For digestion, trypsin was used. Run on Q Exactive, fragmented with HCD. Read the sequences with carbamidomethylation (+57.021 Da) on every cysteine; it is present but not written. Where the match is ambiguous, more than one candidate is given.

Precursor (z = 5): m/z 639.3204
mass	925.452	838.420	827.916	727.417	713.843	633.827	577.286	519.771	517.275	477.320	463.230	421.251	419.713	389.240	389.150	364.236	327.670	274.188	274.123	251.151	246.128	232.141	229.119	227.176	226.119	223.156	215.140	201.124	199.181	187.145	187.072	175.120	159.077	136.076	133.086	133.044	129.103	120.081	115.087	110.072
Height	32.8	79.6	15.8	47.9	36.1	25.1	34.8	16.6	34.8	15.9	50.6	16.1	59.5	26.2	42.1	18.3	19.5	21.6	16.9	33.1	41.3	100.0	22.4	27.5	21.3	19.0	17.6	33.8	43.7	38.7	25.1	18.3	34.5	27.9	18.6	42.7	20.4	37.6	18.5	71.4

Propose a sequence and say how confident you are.
  LLLHYSPQACK[+114.0429]NNICLDLSPSHGLDGR 99%

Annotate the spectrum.
175.120 y1 | 232.141 y2 | 517.275 y5 | 327.670 y6(2+) | 838.420 y8 | 419.713 y8(2+) | 925.452 y9 | 463.230 y9(2+) | 519.771 y10(2+) | 577.286 y11(2+) | 633.827 y12(2+) | 713.843 y13(2+) | 227.176 b2 | 477.320 b4 | 727.417 b6 | 199.181 a2 | 201.124 internal-LS | 223.156 internal-LH-CO | 226.119 internal-PQ | 229.119 internal-LD | 246.128 internal-IC-CO | 251.151 internal-LH | 274.123 internal-IC | 364.236 internal-LLH | 389.150 internal-CLD | 110.072 H immonium | 133.044 C(cam) immonium | 136.076 Y immonium

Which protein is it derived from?
Neurobeachin-like protein 2 (NBEAL2, Q6ZNJ1), residues 845 to 871.

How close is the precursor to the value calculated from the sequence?
Theoretical m/z = 639.3194, thus error = +1.6 ppm.

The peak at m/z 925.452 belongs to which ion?
Ion y9 is the peak at m/z 925.452: the last 9 residues (SPSHGLDGR), charge 1+.

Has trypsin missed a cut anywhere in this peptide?
No site was missed.